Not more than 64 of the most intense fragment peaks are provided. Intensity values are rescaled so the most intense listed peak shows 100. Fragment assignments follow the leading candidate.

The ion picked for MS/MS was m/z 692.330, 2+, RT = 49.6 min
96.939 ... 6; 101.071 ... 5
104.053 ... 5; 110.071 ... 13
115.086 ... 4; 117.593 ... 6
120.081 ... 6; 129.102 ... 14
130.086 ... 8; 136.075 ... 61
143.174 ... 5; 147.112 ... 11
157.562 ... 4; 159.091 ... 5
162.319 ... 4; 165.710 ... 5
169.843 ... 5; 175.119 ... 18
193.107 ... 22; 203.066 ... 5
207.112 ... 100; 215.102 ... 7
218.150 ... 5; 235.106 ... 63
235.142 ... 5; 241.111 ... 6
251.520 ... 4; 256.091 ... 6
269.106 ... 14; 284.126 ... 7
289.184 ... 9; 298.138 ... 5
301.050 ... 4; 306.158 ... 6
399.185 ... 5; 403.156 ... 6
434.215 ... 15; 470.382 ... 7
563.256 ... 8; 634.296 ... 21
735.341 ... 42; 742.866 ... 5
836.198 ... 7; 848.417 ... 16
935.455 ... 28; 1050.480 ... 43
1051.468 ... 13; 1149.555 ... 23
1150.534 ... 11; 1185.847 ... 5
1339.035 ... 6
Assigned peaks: 175.119 [y1 +R], 306.158 [y2 +M], 434.215 [y3 +Q], 563.256 [y4 +E], 634.296 [y5 +A], 735.341 [y6 +T], 848.417 [y7 +L], 935.455 [y8 +S], 1050.480 [y9 +D], 1149.555 [y10 +V], 235.106 [b2 +AY], 207.112 [a2], 203.066 [DS internal], 215.102 [VD internal], 101.071 [imm. Q], 104.053 [imm. M], 136.075 [imm. Y]
Suggested sequence: AYVDSLTAEQMR, secure
Elemental formula: C58H94N16O21S
Theoretical neutral mass: 1382.6500 Da
Matched intensity: 65%
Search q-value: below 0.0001
Source protein: Glutamine--tRNA ligase (glnS, A0A0K2GIC4)
Position in protein: 123-134
Protein's organism: Nitrospira moscoviensis
Order not shown by the fragments: A1-Y2

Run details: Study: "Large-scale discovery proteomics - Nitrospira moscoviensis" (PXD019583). The sample was taken from Nitrospira moscoviensis. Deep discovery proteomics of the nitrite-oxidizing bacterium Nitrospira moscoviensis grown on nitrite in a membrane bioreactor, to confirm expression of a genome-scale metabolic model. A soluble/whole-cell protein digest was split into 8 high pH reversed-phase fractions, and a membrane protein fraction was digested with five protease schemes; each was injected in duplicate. Experimental condition: run type: fraction series; strain: M-1; genome: NZ_CP011801.1; material: cells; medium: NOB mineral salts medium with nitrite; setting: membrane bioreactor, steady state; extract: soluble protein fraction, high pH reversed-phase fractionated; fraction: high pH fraction 8. The proteins were cleaved with trypsin. The experiment used Q Exactive as its mass spectrometer.